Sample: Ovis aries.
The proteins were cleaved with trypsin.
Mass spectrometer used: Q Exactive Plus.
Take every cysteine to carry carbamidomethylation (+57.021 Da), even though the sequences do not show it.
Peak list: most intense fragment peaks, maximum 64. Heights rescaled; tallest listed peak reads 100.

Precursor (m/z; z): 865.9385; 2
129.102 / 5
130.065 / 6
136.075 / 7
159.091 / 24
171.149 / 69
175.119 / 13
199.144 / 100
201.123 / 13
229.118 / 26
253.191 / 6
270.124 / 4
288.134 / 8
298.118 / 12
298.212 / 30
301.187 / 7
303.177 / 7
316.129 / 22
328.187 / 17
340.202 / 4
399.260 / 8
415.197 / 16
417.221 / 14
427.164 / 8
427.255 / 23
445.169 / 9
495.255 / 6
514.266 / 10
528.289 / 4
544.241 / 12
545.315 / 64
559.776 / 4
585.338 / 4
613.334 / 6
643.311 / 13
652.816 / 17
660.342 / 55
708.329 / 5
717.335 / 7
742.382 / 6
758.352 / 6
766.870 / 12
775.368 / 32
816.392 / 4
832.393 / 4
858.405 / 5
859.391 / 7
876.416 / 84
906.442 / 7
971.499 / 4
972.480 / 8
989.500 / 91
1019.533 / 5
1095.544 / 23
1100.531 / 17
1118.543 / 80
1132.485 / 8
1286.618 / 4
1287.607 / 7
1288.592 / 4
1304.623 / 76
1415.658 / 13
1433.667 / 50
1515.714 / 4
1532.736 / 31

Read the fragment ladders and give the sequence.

A neutral mass of 1729.862 Da follows from the precursor at m/z 865.9385 with charge 2+.

y-ion series, C-terminus onward, starting at 19.018 (water plus a proton):
y1 175.119: +156.101 = R
y2 303.177: +128.058 = Q
y3 417.221: +114.044 = N
y4 545.315: +128.094 = K
y5 660.342: +115.027 = D
y6 775.368: +115.026 = D
y7 876.416: +101.048 = T
y8 989.500: +113.084 = L/I
y9 1118.543: +129.043 = E
y10 1304.623: +186.080 = W
y11 1433.667: +129.044 = E
y12 1532.736: +99.069 = V
End of the y ladder to MH+: 198.13 = perhaps V + V

b ions read from the N-terminal end; the starting point is a proton (1.007):
b2 199.144: +198.137 = perhaps V + V
b3 298.212: +99.068 = V
b4 427.255: +129.043 = E
b5 613.334: +186.079 = W
b6 742.382: +129.048 = E

Partial sequence: {198.137}VEWELTDDKNQR. Mass does not tell L from I, so L stands for either.

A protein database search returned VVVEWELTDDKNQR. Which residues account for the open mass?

Gap 198.137 -> VV (198.137)
Peptide mass: 1729.864 Da (calculated).

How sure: confident, 99%
Fragment annotation: 175.119 (y1), 303.177 (y2), 417.221 (y3), 545.315 (y4), 660.342 (y5), 775.368 (y6), 876.416 (y7), 989.500 (y8), 495.255 (y8++), 1118.543 (y9), 559.776 (y9++), 1304.623 (y10), 652.816 (y10++), 1433.667 (y11), 717.335 (y11++), 1532.736 (y12), 766.870 (y12++), 199.144 (b2), 298.212 (b3), 427.255 (b4), 613.334 (b5), 742.382 (b6), 528.289 (y4-NH3), 643.311 (y5-NH3), 858.405 (y7-H2O), 859.391 (y7-NH3), 971.499 (y8-H2O), 972.480 (y8-NH3), 1100.531 (y9-H2O), 1286.618 (y10-H2O), 1287.607 (y10-NH3), 1415.658 (y11-H2O), 708.329 (y11-H2O++), 1515.714 (y12-NH3), 171.149 (a2), 399.260 (a4), 585.338 (a5), 201.123 (internal VE-CO), 229.118 (internal VE), 288.134 (internal EW-CO), 298.118 (internal EW-H2O), 316.129 (internal EW), 328.187 (internal VVE), 415.197 (internal VEW), 427.164 (internal EWE-H2O), 445.169 (internal EWE), 514.266 (internal VVEW), 544.241 (internal VEWE), 159.091 (W immonium)